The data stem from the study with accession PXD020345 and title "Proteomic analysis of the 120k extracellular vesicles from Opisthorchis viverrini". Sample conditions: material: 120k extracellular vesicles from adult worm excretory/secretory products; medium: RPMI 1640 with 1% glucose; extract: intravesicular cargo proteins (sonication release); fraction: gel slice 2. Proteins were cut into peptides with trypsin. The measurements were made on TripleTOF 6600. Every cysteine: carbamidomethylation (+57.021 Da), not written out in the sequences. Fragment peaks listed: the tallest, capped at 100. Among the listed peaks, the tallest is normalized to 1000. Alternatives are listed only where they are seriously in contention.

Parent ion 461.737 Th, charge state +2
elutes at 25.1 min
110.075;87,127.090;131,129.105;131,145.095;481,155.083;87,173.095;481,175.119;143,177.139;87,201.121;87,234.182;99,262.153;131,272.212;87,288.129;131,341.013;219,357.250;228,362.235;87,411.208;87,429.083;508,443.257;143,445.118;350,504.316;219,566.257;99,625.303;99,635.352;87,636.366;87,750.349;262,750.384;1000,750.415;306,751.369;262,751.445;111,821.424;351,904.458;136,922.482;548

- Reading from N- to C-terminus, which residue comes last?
  Residue: lysine (K).

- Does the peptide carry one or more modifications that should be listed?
  None.

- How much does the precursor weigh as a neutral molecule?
  Take the m/z, subtract 1.00728, multiply what remains by 2, and you get 921.459 Da.

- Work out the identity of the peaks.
  m/z 129.11: y1-18
m/z 145.10: a2
m/z 155.08: b2-18
m/z 173.10: b2
m/z 288.13: b3
m/z 357.25: y3
m/z 411.21: y7^2+
m/z 504.32: y4
m/z 635.35: y5
m/z 750.38: y6
m/z 821.42: y7
m/z 922.48: precursor

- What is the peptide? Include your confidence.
  #1 TADMFPLK, very strong, 99%

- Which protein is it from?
  GDA1/CD39 family protein (X801_00186, A0A1S8XB08), residues 224 to 231; the same sequence is also encoded elsewhere (other genes: 2).

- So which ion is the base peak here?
  The identity of the m/z 750.384 peak is y6: the last 6 residues (DMFPLK), charge 1+.